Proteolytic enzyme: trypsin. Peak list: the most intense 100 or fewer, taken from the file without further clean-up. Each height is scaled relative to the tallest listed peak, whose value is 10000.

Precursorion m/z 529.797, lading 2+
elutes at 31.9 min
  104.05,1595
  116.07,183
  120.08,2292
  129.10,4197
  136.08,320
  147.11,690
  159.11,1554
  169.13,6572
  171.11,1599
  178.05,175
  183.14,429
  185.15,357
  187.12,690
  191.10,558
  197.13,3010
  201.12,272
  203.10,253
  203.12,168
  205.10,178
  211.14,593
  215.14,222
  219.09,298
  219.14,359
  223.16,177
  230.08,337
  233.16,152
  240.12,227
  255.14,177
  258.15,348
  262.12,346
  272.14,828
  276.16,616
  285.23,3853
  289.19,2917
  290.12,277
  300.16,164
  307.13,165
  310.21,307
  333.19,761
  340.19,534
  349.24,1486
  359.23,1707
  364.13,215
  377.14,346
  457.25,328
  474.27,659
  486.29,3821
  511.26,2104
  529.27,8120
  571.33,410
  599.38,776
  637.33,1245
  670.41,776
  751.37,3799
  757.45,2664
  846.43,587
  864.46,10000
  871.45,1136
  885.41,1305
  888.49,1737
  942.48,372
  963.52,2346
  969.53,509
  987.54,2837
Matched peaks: imm(M) at 104.05; y1-H2O at 129.10; y1 at 147.11; b2 at 171.11; y2-H2O at 258.15; y2 at 276.16; internal MSA at 290.12; internal PIE at 340.19; y4 at 486.29; y5 at 599.38; y6 at 670.41; y7 at 757.45; y8-NH3 at 871.45; y8 at 888.49; y9 at 987.54
Proposed sequence: AVMSALPIEK [high, 99%]
Modified residues: none | Molecular formula: C47H83N11O14S | Theoretical neutral mass: 1057.5842 Da | Matched intensity: 27% | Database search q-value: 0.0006 | Precursor neutral mass: 1057.579 Da | Residues whose order the peaks leave open: P7-I8